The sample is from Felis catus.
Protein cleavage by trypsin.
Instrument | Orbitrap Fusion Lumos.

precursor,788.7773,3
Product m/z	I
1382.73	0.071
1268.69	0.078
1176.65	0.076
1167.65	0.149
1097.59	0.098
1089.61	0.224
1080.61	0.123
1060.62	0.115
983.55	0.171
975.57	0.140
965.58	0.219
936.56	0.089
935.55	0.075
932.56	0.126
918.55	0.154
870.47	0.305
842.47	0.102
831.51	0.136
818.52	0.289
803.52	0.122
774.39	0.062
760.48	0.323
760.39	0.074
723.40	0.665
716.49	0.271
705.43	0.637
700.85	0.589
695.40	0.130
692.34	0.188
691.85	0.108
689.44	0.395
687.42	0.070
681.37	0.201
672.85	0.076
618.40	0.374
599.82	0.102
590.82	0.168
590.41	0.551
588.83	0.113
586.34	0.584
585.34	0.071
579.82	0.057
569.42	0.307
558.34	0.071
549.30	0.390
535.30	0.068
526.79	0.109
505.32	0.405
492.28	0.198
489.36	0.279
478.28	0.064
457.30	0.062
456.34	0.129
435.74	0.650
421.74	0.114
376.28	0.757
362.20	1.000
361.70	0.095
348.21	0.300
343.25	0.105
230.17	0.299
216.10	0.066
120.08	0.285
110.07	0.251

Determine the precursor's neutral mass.
2363.310 Da, obtained as 3 × (m/z − 1.00728).

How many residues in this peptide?
It contains 19 residues.

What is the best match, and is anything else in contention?
(tmt)-LLLFSDGNSQGATAAAIEK(tmt) - confident, 99%

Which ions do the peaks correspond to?
y1 at 376.28, y2 at 505.32, y4 at 689.44, y3 at 618.40, y5 at 760.48, b3 at 569.42, intact tag at 230.17, immonium F at 120.08, b4 at 716.49, b8 at 1089.61, b6 at 918.55, b7 at 975.57, y6 at 831.51, b2 at 456.34, y7 at 932.56, b5 at 803.52, y9 at 1060.62, b1 at 343.25, b9 at 1176.65
Probably mixed in: (tmt)-LNEHFLNTSDFLDTIK(tmt) (3+), giving b2 at 457.30, y2 at 489.36, b3 at 586.34, y3 at 590.41, y4 at 705.43, b4 at 723.40, y5 at 818.52, b5 at 870.47, y6 at 965.58, b6 at 983.55, y7 at 1080.61, b7 at 1097.59, y8 at 1167.65, y9 at 1268.69, y10 at 1382.73